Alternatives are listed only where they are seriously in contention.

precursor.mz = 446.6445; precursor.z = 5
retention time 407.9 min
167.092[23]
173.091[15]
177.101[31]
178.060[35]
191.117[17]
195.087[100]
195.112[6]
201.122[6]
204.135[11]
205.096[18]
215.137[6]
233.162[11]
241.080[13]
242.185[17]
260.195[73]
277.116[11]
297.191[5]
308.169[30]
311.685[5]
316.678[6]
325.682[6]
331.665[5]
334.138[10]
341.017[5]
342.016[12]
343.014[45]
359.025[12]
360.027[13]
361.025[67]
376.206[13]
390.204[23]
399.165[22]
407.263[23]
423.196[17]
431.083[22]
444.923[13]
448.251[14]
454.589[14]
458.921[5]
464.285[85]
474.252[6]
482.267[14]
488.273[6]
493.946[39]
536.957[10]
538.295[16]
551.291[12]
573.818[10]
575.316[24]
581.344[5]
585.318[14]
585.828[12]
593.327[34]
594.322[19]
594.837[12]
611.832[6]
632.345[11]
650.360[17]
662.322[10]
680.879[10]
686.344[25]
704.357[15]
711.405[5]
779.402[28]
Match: GHLDKVEPAKITAFEEGFLK
Estimated probability: 0.99
Could also be: none
Modified residues: none
Chemical formula: C103H161N25O30
Calculated mass: 2228.1841 Da
Mass error: +0.9 ppm
Cleavages seen: 14 of 19
Residues whose order the peaks leave open: G1-H2, P8-A9, T12-A13, F14-E15, L19-K20
Peak labels: 260.195 is y2+, 407.263 is y3+, 204.135 is y3++, 464.285 is y4+, 593.327 is y5+, 195.087 is b2+, 308.169 is b3+, 423.196 is b4+, 551.291 is b5+, 650.360 is b6+, 325.682 is b6++, 779.402 is b7+, 390.204 is b7++, 474.252 is b9++, 538.295 is b10++, 594.837 is b11++, 680.879 is b13++, 242.185 is y2-H2O+, 575.316 is y5-H2O+, 704.357 is y6-H2O+, 632.345 is b6-H2O+, 316.678 is b6-H2O++, 585.828 is b11-H2O++, 167.092 is a2+, 173.091 is internal-TA, 177.101 is internal-GF-CO, 205.096 is internal-GF, 215.137 is internal-IT, 277.116 is internal-FE, 297.191 is internal-PAK, 334.138 is internal-EGF

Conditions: The sample originates from Trichoplax sp. H2. The sample: material: whole animals. The digestion used trypsin. The instrument in this experiment was Q Exactive; ions were fragmented by HCD.